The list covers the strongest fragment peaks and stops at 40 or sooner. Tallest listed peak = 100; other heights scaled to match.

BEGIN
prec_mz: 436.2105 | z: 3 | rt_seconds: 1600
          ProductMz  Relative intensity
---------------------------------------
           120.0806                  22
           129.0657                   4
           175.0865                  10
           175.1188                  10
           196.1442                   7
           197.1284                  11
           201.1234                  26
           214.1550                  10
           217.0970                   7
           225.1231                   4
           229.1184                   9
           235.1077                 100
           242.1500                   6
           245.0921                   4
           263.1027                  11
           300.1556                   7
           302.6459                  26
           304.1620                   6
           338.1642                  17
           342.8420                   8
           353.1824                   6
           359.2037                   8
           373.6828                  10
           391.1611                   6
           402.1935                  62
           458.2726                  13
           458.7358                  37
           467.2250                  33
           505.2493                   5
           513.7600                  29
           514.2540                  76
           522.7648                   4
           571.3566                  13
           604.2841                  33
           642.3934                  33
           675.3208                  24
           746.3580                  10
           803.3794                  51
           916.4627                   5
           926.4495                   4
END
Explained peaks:
* 175.12 = y1 +R
* 304.16 = y2 +E
* 467.23 = y3 +Y
* 604.28 = y4 +H
* 302.65 = y4 2+
* 675.32 = y5 +A
* 338.16 = y5 2+
* 746.36 = y6 +A
* 373.68 = y6 2+
* 803.38 = y7 +G
* 402.19 = y7 2+
* 916.46 = y8 +L
* 458.74 = y8 2+
* 522.76 = y9 2+ +Q
* 263.10 = b2 +DF
* 391.16 = b3 +Q
* 513.76 = y9-H2O 2+
* 514.25 = y9-NH3 2+
* 245.09 = b2-H2O
* 235.11 = a2
* 129.07 = int. GA
* 214.16 = int. QL-CO
* 242.15 = int. QL
* 120.08 = imm. F
Candidate peptides:
* DFQLGAAHYER, 0.99
Modified residues: none; Explained intensity: 78%; Measured neutral mass: 1305.610 Da

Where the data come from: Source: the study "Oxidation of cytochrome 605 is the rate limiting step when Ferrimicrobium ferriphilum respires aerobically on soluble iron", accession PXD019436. This one is from Ferrimicrobium acidiphilum DSM 19497. Conditions of this sample: strain: DSM 19497; material: cells. The sample was digested using trypsin. Acquisition: HCD on Orbitrap Fusion.